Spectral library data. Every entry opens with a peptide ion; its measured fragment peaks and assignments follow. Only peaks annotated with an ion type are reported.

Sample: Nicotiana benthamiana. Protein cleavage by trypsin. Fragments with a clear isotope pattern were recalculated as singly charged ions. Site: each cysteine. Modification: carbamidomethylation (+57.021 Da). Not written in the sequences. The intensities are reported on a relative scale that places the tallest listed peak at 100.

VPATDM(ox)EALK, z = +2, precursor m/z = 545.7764
[
• 129.102   10 (y1-H2O)
• 130.086   4 (y1-NH3)
• 147.113   10 (y1)
• 169.133   9 (a2)
• 197.128   9 (b2)
• 260.197   3 (y2)
• 268.166   2 (b3)
• 722.340   3 (y6)
• 759.393   4 (y7-CH4SO)
• 823.385   16 (y7)
• 830.424   8 (y8-CH4SO)
• 894.421   21 (y8)
• 927.476   22 (y9-CH4SO)
• 973.465   13 (y9-H2O)
• 991.475   100 (y9)
]
How sure: 99%

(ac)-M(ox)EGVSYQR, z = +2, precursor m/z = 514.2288
[
• 101.071   4 (imm Q)
• 102.055   4 (imm E)
• 136.076   5 (imm Y)
• 162.058   8 (a1)
• 175.119   13 (y1)
• 187.071   3 (EG internal)
• 190.053   89 (b1)
• 255.097   7 (b2-CH4SO)
• 286.152   4 (y2-NH3)
• 303.178   5 (y2)
• 312.119   4 (b3-CH4SO)
• 319.096   8 (b2)
• 376.117   14 (b3)
• 466.239   13 (y3)
• 553.273   55 (y4)
• 652.340   13 (y5)
• 709.362   46 (y6)
• 820.392   13 (y7-H2O)
• 838.404   100 (y7)
]
How sure: 99%

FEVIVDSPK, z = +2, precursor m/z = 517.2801
[
• 102.055   18 (imm E)
• 120.081   100 (imm F)
• 129.102   43 (y1-H2O)
• 130.086   14 (y1-NH3)
• 147.113   39 (y1)
• 244.165   35 (y2)
• 249.123   66 (a2)
• 277.118   78 (b2)
• 376.186   12 (b3)
• 446.225   14 (y4)
• 545.296   33 (y5)
• 658.377   52 (y6)
• 757.445   96 (y7)
• 886.487   21 (y8)
]
How sure: 99%

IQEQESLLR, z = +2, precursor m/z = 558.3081
[
• 101.071   5 (imm Q)
• 175.119   18 (y1)
• 225.123   9 (b2-NH3)
• 242.150   25 (b2)
• 288.203   8 (y2)
• 371.193   4 (b3)
• 488.318   13 (y4)
• 617.361   15 (y5)
• 745.420   24 (y6)
• 856.450   13 (y7-H2O)
• 874.462   100 (y7)
• 984.510   31 (y8-H2O)
• 985.494   21 (y8-NH3)
• 1002.520   32 (y8)
• 1115.603   14 (p)
]
How sure: 99%